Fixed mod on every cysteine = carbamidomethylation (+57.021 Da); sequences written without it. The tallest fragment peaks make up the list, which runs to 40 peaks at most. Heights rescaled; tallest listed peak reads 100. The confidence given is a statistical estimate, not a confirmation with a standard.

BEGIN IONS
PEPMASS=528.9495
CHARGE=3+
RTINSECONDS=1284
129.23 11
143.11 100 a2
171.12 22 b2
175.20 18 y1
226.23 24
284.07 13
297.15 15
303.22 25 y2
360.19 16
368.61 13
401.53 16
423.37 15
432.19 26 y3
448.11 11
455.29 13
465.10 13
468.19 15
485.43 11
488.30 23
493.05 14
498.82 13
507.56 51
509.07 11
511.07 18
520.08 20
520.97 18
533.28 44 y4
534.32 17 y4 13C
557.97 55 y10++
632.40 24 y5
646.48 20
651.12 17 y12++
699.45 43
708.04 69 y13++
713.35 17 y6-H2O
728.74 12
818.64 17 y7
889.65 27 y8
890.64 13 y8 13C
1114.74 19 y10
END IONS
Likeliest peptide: AVNGEPKASVVTEQR
Estimated confidence: 0.99
Also possible: -
Precursor error: -0.0 ppm
Bonds covered: 10 of 14
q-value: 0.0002
Source protein: 5,6,7,8-tetrahydromethanopterin hydro-lyase (Mchl_2169, B7KXE2)
Protein's organism: Methylorubrum extorquens
Measured neutral mass: 1583.827 Da
Order not fixed by the main ion series: A1-V2, G4-E5, P6-K7, S9-V10

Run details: Sample from Methylorubrum extorquens PA1. Peptides were generated by digestion with trypsin. Setup: Orbitrap Fusion, HCD. Fragment tolerance: 0.5 m/z.